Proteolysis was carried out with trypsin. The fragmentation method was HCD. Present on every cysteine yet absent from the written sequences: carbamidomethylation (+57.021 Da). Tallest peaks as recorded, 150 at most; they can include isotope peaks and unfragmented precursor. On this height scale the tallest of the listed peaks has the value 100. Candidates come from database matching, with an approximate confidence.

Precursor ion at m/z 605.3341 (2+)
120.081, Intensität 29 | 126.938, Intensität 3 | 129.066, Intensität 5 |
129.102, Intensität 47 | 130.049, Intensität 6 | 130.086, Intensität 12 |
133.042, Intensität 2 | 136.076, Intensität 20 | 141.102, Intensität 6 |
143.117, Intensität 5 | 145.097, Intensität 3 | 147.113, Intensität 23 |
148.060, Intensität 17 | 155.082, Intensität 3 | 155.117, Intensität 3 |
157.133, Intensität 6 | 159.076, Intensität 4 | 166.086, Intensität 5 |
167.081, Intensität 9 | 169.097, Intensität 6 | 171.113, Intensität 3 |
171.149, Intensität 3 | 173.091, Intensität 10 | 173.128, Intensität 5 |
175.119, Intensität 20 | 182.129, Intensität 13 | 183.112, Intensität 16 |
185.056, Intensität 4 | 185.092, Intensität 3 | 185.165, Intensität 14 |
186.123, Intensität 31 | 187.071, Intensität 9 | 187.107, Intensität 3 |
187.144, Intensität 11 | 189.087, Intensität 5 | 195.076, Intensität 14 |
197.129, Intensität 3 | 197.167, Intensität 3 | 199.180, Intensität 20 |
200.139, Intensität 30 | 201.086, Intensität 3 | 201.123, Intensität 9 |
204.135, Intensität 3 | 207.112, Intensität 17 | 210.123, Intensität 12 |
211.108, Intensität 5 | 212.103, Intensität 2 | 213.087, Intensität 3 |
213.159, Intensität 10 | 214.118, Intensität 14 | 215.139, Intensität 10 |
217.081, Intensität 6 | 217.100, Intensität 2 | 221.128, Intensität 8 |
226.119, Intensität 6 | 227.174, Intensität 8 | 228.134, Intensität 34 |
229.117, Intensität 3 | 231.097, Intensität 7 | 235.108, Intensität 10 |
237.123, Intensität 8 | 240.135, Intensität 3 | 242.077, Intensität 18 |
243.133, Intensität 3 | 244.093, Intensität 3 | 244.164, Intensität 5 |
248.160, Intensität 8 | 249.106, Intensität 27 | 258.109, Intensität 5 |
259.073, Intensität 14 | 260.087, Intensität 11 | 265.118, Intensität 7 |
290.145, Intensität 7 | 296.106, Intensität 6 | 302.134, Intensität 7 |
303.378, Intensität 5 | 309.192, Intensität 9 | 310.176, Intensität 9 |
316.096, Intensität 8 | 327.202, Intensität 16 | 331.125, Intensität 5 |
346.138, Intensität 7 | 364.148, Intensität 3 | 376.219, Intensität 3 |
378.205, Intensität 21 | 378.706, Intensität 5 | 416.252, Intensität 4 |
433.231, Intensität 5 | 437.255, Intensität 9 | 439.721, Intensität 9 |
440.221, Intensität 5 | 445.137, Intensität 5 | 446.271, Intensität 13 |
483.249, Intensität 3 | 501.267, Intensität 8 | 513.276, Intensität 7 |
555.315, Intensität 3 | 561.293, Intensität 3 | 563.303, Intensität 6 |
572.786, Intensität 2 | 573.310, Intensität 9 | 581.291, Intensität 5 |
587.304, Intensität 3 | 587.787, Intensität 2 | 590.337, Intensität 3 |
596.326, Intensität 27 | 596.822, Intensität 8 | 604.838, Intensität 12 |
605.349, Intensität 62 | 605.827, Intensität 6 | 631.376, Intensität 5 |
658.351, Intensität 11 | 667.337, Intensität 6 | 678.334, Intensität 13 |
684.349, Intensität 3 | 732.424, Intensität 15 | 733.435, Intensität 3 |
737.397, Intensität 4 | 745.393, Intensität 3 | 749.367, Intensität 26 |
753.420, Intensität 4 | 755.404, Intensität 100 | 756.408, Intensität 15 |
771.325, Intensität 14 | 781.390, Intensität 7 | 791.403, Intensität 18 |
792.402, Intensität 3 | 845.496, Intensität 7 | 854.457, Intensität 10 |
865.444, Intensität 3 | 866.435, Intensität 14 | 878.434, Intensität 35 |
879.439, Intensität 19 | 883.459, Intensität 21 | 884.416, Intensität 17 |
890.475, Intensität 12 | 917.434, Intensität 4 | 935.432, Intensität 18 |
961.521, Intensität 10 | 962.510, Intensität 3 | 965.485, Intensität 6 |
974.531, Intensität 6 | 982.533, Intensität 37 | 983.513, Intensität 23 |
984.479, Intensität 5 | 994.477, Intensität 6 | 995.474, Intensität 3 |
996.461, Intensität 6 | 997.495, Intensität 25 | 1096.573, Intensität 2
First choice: QVVQPPDTVAR
Confidence: confident, 99%
Modified residues: none
Chemical formula: C52H88N16O17
Theoretical neutral mass: 1208.6513 Da
Precursor error: +1.9 ppm
Intensity explained: 27%
Backbone bonds with an ion: 8 of 10
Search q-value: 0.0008
Precursor neutral mass: 1208.654 Da
Order not shown by the fragments: Q1-V2, V9-A10
Fragment annotation: 175.119 -> y1, 200.139 -> a2, 210.123 -> b2-H2O, 211.108 -> b2-NH3, 228.134 -> b2, 309.192 -> b3-H2O, 310.176 -> b3-NH3, 327.202 -> b3, 378.205 -> y7++, 378.706 -> y7++ isotope, 433.231 -> y8-H2O++, 446.271 -> y4, 561.293 -> y5, 581.291 -> int. PPDTVA, 596.326 -> precursor-H2O++, 596.822 -> precursor-H2O++ isotope, 658.351 -> y6, 737.397 -> y7-H2O, 755.404 -> y7, 756.408 -> y7 isotope, 865.444 -> b8, 866.435 -> y8-NH3, 883.459 -> y8, 982.533 -> y9